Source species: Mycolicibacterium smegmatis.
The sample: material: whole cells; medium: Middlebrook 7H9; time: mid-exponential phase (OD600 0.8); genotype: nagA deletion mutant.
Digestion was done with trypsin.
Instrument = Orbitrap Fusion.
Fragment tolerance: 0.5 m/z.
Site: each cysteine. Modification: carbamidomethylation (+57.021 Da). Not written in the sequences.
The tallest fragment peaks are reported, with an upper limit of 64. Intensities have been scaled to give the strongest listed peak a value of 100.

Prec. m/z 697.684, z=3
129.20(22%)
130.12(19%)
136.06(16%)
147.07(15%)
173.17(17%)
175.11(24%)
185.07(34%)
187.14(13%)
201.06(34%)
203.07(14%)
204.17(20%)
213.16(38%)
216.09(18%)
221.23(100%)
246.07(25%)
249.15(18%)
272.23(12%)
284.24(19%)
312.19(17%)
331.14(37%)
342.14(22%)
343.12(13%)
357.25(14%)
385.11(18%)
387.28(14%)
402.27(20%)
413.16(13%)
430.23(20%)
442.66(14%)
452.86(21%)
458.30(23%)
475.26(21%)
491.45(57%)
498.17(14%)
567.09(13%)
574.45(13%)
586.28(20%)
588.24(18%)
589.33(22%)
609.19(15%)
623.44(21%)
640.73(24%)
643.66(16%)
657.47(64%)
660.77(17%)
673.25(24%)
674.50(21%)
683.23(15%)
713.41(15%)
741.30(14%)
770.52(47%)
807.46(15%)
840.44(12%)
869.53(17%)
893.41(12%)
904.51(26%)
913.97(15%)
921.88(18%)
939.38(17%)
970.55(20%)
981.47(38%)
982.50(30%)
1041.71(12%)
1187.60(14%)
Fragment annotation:
* 129.20 = y1-H2O+
* 136.06 = imm(Y)
* 147.07 = y1+
* 187.14 = y2-NH3+
* 204.17 = y2+
* 221.23 = a2+
* 249.15 = b2+
* 430.23 = y4+
* 452.86 = y8++
* 609.19 = b5+
* 673.25 = y12++
* 674.50 = y6-H2O+
* 807.46 = y7+
* 904.51 = y8+
* 921.88 = y16++
* 1187.60 = b10+
Hits:
- TFACEHWGVVPDVYLLGK (0.90)
PTMs: only the fixed ones
Monoisotopic mass: 2090.0295 Da
Explained intensity: 27%
Bonds covered: 8 of 17